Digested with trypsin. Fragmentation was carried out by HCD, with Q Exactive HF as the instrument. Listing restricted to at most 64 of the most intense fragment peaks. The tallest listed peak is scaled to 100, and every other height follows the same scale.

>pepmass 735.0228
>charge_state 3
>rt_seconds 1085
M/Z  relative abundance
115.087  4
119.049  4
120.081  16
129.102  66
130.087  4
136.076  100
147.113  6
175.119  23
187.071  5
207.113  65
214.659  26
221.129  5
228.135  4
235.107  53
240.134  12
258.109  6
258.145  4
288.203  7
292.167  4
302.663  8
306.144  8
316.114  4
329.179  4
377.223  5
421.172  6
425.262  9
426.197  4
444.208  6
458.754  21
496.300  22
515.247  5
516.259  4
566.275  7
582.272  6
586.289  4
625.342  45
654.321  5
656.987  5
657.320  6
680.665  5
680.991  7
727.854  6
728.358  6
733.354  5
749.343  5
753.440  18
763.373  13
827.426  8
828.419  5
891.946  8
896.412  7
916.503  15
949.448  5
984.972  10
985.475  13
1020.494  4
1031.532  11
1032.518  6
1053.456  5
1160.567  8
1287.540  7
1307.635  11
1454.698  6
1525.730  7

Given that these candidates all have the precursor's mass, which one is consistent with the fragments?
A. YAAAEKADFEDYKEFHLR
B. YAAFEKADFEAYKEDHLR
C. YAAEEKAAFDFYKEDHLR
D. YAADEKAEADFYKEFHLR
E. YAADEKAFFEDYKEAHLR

E, that is, YAADEKAFFEDYKEAHLR.

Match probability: 0.99
Explained peaks:
immonium F	120.081
immonium Y	136.076
y_1	175.119
int AD	187.071
a_2	207.113
b_2	235.107
int EK-H2O	240.134
int AAD	258.109
int EK	258.145
y_2	288.203
int YK	292.167
b_3	306.144
int ADE	316.114
int EKA	329.179
y_6 2+	377.223
b_4	421.172
y_3	425.262
int ADEK	444.208
y_7 2+	458.754
y_4	496.300
y_8 2+	516.259
y_5	625.342
y_10 2+	654.321
y_16 3+	656.987
y_16 3+ 13C	657.320
y_17 3+	680.665
y_11 2+	727.854
y_11 2+ 13C	728.358
b_7	749.343
y_6	753.440
y_12 2+	763.373
y_13 2+	827.426
y_14 2+	891.946
b_8	896.412
y_7	916.503
y_15 2+	949.448
y_16 2+	984.972
y_16 2+ 13C	985.475
y_17 2+	1020.494
y_8	1031.532
y_9	1160.567
b_11	1287.540
y_10	1307.635
y_11	1454.698
y_12	1525.730